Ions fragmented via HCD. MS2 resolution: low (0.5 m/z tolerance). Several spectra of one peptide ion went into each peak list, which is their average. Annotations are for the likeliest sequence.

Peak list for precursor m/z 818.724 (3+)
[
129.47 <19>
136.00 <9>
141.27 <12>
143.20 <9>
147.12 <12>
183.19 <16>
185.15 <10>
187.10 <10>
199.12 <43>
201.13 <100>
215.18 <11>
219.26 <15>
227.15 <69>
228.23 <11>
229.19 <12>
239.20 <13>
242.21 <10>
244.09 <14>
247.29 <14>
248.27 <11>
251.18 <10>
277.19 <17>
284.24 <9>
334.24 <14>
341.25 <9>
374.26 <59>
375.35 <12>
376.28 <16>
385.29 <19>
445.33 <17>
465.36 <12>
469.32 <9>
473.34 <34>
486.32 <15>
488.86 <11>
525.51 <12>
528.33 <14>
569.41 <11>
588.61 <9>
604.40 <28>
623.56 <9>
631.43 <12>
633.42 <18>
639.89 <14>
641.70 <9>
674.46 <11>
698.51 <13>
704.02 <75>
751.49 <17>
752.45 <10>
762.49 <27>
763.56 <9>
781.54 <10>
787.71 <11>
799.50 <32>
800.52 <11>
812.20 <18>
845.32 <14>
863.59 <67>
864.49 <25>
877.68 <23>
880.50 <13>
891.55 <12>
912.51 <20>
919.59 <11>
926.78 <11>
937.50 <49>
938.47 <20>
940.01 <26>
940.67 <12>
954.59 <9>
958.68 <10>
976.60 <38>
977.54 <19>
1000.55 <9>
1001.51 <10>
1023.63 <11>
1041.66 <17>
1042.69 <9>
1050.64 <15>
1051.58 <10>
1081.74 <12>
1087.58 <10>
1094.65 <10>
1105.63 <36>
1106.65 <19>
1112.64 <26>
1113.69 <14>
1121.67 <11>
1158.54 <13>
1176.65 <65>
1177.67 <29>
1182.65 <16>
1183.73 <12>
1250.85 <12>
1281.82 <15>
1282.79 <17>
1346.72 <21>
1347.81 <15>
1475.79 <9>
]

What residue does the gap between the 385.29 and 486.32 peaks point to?
Taking the difference yields 101.03, in agreement with threonine (T), residue mass 101.05.

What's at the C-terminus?
Lysine, K.

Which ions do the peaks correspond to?
147.12 y1 +K | 248.27 y2 +T | 385.29 y3 +H | 486.32 y4 +T | 633.42 y5 +M[Oxidation] | 762.49 y6 +E | 863.59 y7 +T | 976.60 y8 +I | 488.86 y8²⁺ | 1105.63 y9 +E | 1176.65 y10 +A | 1346.72 y12 +GI | 1475.79 y13 +E | 812.20 y14²⁺ +F | 877.68 y15²⁺ +M | 1000.55 y17²⁺ +FV | 229.19 b2 +DL | 639.89 b11²⁺ | 469.32 y4-NH3 | 1087.58 y9-H2O | 201.13 a2 | 763.56 y6+i | 864.49 y7+i | 977.54 y8+i | 1106.65 y9+i | 1177.67 y10+i | 1347.81 y12+i

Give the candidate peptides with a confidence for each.
DLPEFVMFEGIAEITEM[Oxidation]THTK
Certainty: 0.99